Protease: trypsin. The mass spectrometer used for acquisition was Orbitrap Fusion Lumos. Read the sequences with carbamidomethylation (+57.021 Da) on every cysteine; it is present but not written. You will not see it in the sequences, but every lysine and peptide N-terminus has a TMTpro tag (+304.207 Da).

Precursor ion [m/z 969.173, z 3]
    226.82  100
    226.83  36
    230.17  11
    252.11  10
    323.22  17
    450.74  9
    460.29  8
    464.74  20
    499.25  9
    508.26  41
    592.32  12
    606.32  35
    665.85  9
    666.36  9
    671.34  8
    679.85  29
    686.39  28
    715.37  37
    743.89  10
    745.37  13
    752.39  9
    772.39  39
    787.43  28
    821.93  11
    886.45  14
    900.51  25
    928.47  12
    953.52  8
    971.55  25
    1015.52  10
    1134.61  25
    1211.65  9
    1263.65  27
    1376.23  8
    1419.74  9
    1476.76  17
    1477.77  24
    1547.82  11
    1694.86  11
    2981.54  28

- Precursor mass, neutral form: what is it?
  First m/z − 1.00728, then × 3: 2904.497 Da.

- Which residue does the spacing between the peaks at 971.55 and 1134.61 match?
  The gap amounts to 163.06; the matching residue is tyrosine (Y) at residue mass 163.06.

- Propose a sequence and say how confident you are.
  NHDTGVSPVFAGGVEYAITPEIATR
Probability: 0.99

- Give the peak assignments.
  [(460.29, "y4"), (464.74, "b6^2+"), (499.25, "b7-18^2+"), (508.26, "b7^2+"), (606.32, "b9^2+"), (671.34, "b3"), (679.85, "b10^2+"), (686.39, "y6"), (715.37, "b11^2+"), (743.89, "b12^2+"), (772.39, "b4"), (787.43, "y7"), (821.93, "b14^2+"), (886.45, "b15^2+"), (900.51, "y8"), (928.47, "b6"), (971.55, "y9"), (1015.52, "b7"), (1134.61, "y10"), (1211.65, "b9"), (1263.65, "y11"), (1419.74, "y13"), (1476.76, "y14"), (1477.77, "y14 isotope"), (1547.82, "y15"), (1694.86, "y16")]

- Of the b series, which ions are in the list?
  b3, b4, b6, b7, b9, b10, b11, b12, b14 and b15.